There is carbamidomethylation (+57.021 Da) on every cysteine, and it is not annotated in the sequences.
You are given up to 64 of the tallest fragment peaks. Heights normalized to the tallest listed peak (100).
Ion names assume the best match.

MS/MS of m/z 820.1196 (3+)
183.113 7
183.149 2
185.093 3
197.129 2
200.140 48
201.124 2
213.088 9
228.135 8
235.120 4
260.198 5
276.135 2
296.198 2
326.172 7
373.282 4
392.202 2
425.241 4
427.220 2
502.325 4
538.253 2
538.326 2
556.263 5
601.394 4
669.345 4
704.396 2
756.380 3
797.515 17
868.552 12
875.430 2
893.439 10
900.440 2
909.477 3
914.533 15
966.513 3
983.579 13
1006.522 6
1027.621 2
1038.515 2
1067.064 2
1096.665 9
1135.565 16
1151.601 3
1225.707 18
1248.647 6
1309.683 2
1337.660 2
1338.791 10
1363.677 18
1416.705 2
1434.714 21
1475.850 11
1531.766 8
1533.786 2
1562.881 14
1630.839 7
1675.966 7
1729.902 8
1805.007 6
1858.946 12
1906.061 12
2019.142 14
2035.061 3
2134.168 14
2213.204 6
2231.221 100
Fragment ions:
- internal IS-H2O, 183.113
- internal PD-CO, 185.093
- internal PV, 197.129
- a2, 200.140
- internal IS, 201.124
- internal PD, 213.088
- b2, 228.135
- y2, 260.198
- internal PVV, 296.198
- internal LPD, 326.172
- y3, 373.282
- internal PVVE, 425.241
- internal PDLT, 427.220
- y4, 502.325
- internal PVVEI, 538.326
- internal PDLTE, 556.263
- y5, 601.394
- internal PDLTEI, 669.345
- y7, 797.515
- y8, 868.552
- y9, 983.579
- y10, 1096.665
- y11, 1225.707
- y12, 1338.791
- y13, 1475.850
- y14, 1562.881
- y15, 1675.966
- y16, 1805.007
- y17, 1906.061
- y18, 2019.142
- y19, 2134.168
- y20-H2O, 2213.204
- y20, 2231.221
Interpretation: NLPDLTEISHLEIDAPVVEILK (99%)
Mods: none; Precursor error: +0.1 ppm; Intensity explained: 69%; Bond coverage: 18 of 21; Protein: Transcription initiation factor TFIID subunit 8 (TAF8, Q03750); Residues: 21-42; Species: Saccharomyces cerevisiae; Observed mass: 2457.337 Da

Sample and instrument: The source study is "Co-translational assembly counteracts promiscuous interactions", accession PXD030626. The material is from Saccharomyces cerevisiae. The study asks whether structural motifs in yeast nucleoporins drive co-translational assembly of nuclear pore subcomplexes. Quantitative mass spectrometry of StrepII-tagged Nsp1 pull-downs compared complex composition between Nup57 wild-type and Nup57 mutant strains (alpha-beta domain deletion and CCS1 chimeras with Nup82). The sample: material: affinity pull-down eluate. Cleavage enzyme: trypsin. Mass spectrometer: Orbitrap Fusion Lumos. Where isotope peaks gave a fragment's charge, it was converted to its singly charged m/z.